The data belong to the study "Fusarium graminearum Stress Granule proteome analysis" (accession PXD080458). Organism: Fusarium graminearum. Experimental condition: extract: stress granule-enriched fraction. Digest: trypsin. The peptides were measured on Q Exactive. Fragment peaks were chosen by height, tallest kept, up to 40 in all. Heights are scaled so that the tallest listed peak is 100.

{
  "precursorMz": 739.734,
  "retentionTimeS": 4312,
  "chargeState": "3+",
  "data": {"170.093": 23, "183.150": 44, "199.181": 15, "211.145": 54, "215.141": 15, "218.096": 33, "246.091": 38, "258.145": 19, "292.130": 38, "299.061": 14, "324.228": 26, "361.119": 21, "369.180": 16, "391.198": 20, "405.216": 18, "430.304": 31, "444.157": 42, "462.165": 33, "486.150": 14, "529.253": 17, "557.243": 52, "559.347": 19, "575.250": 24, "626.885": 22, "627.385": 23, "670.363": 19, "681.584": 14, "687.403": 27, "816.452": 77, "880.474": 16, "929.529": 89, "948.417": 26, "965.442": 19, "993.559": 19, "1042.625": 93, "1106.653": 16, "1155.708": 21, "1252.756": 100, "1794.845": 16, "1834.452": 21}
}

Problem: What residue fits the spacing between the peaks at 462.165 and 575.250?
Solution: The two peaks differ by 113.085; this matches leucine or isoleucine (L/I), residue mass 113.084.

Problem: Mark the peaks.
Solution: 430.304 y4, 559.347 y5, 687.403 y6, 816.452 y7, 929.529 y8, 1042.625 y9, 1155.708 y10, 1252.756 y11, 626.885 y11²⁺, 246.091 b2, 361.119 b3, 462.165 b4, 575.250 b5, 965.442 b8, 444.157 b4-H2O, 557.243 b5-H2O, 948.417 b8-NH3, 218.096 a2, 183.150 int(PL-CO), 211.145 int(PL), 215.141 int(TI), 292.130 int(YQ), 324.228 int(PLL), 391.198 int(YQV), 405.216 int(IYQ), 627.385 y11²⁺ M+1

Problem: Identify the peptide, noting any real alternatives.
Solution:
- NMDTIYQVPLLLEQEGLLK (high)

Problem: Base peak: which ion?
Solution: Peak m/z 1252.756 -> y11: the last 11 residues (PLLLEQEGLLK), charge 1+.